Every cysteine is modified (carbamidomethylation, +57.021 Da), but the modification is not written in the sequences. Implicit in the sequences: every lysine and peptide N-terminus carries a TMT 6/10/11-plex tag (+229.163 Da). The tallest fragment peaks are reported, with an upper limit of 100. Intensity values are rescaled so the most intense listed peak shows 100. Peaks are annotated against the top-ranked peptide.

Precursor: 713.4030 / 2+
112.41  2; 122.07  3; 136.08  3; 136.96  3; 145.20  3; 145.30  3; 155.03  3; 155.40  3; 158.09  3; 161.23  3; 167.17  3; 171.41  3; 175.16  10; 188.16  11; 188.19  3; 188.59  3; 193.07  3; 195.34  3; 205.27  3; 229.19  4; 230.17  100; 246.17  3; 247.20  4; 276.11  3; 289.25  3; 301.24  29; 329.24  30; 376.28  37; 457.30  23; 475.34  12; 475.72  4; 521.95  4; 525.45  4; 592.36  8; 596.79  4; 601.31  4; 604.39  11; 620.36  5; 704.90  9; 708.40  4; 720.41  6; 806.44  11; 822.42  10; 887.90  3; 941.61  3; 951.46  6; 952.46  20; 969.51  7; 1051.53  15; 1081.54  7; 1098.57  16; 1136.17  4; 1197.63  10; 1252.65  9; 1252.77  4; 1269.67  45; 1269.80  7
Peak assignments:
* 376.28 = y1 +K
* 475.34 = y2 +V
* 604.39 = y3 +E
* 806.44 = y5 +SD
* 969.51 = y6 +Y
* 329.24 = b1 +V
* 457.30 = b2 +Q
* 620.36 = b3 +Y
* 822.42 = b5 +SD
* 951.46 = b6 +E
* 301.24 = a1
* 592.36 = a3
* 136.08 = Y immonium
* 230.17 = tag ion
Putative peptide: VQYSDEVK (99%)
Modifications: only the fixed ones; Chemical formula: C58[13C]8H106N12[15N]2O20; Monoisotopic mass: 1424.7917 Da; Matched intensity: 53%; Bond coverage: 6 of 7; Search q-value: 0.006; From protein: Collagen alpha-1(XII) chain (Col12a1, Q60847); Protein's organism: Mus musculus; Neutral mass: 1424.791 Da; Cleavage: one end was not made by the enzyme

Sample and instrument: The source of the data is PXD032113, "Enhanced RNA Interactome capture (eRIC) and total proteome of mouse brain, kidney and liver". Species: Mus musculus. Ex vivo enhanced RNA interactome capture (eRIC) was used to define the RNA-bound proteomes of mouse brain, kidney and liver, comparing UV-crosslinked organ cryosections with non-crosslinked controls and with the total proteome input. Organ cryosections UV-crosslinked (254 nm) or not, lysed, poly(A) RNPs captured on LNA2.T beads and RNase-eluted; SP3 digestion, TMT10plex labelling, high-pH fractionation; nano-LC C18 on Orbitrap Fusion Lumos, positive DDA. Experimental condition: strain: C57BL/6J; genotype: wild type. The digestion used trypsin. Instrument of acquisition: Orbitrap Fusion Lumos.